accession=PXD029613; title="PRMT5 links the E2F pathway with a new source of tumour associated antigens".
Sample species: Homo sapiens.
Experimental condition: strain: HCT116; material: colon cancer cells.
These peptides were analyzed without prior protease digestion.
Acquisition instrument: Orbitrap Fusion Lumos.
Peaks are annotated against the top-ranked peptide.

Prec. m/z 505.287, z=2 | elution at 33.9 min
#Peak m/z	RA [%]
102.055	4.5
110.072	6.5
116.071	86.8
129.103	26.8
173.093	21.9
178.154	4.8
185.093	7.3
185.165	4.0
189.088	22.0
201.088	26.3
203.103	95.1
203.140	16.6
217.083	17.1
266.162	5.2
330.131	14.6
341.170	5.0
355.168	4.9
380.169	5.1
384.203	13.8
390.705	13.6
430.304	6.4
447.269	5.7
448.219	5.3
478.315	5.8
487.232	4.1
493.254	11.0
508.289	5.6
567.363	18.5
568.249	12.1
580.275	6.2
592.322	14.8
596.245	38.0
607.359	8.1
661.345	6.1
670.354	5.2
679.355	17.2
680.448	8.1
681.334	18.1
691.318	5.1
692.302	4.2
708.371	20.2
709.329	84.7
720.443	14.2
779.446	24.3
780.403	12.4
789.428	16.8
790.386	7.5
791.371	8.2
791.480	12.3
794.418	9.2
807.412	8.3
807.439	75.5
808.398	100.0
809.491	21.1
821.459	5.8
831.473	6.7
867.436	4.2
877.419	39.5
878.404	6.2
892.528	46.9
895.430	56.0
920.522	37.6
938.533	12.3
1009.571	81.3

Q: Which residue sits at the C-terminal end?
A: Alanine, symbol A.

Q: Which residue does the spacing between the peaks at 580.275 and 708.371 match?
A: The step is 128.096; lysine (K) has residue mass 128.095 and matches it.

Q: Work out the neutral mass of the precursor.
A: A neutral mass of 1008.559 Da follows from (m/z − 1.00728) × 2.

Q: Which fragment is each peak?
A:
ion	m/z
y2	203.140
y4	430.304
y5	567.363
y6	680.448
y7	809.491
y8	938.533
b2	201.088
b3	330.131
b5	580.275
b6	708.371
b7	807.439
b8	920.522
y7-H2O	791.480
b7-H2O	789.428
a2	173.093
a7	779.446
a8	892.528
prec	1009.571
int. LHKV	478.315
int. ELHK	508.289
Imm-E	102.055
Imm-H	110.072

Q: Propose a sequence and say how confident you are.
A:
1) AEELHKVIA, 99%
Likely interfering peptide: SENQHLVSP/2 at m/z 505.75, with y1 116.071, y2 203.103, b2 217.083, b5 596.245, b6 709.329, y7 794.418, b7 808.398, b8 895.430